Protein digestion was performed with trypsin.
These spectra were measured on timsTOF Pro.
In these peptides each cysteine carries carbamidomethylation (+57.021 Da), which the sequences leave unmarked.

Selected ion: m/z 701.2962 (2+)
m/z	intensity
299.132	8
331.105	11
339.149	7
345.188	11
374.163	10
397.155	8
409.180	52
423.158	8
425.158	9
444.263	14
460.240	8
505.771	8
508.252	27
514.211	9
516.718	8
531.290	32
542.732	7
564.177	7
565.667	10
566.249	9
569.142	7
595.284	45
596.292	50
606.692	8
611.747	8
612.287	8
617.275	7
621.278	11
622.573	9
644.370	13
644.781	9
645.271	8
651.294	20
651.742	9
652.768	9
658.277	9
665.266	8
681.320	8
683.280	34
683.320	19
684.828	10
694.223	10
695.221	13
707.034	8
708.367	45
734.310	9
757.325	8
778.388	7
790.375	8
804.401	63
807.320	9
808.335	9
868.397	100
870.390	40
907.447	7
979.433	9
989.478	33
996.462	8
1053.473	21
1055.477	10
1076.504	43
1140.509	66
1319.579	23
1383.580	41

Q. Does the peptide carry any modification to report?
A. Yes. Modification entry: oxidation on M11.

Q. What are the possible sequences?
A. CTSGQCLSVSM(ox)R
Confidence: high, 99%

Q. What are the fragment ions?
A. {"409.180": "y3", "508.252": "y4", "595.284": "y5", "708.367": "y6", "868.397": "y7", "996.462": "y8", "1053.473": "y9", "1140.509": "y10", "621.278": "y11^2", "694.223": "b6", "807.320": "b7", "345.188": "y3-CH4SO", "531.290": "y5-CH4SO", "644.370": "y6-CH4SO", "804.401": "y7-CH4SO", "979.433": "y8-NH3", "989.478": "y9-CH4SO", "1076.504": "y10-CH4SO", "612.287": "y11-H2O^2", "331.105": "b3-H2O", "374.163": "int TSGQ"}